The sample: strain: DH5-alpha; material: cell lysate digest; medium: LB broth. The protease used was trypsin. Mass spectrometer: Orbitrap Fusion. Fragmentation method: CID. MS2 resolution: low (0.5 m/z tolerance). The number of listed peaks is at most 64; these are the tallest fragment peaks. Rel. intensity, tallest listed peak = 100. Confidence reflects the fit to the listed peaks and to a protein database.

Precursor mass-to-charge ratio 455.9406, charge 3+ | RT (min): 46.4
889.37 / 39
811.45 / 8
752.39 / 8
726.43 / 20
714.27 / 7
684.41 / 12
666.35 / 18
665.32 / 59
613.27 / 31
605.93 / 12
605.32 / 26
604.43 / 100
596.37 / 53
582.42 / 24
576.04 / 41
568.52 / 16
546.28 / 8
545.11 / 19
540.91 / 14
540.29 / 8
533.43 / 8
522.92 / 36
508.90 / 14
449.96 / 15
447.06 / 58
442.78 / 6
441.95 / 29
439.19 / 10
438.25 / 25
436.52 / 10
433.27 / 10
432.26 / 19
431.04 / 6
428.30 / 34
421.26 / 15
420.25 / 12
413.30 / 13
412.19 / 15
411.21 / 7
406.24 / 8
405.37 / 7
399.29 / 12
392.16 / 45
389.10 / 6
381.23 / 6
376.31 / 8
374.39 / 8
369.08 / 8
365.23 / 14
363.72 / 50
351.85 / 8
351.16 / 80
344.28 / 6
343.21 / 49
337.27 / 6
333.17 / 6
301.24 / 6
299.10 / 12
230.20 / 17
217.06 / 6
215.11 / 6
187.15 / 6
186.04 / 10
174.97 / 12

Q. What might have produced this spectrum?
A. [TMT6plex]-AMLRPFVFR [firm, 99%]

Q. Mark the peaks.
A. 174.97 -> y1, 301.24 -> b1, 333.17 -> y5++, 351.16 -> b4++, 411.21 -> y6++, 421.26 -> y3, 432.26 -> b2, 449.96 -> prec-H2O+++, 522.92 -> b7++, 533.43 -> y8++, 568.52 -> y4, 596.37 -> b8++, 665.32 -> y5, 666.35 -> y5 isotope

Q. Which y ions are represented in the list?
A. y1, y3, y4, y5, y6 and y8.

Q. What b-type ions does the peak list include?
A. b1, b2, b4, b7 and b8.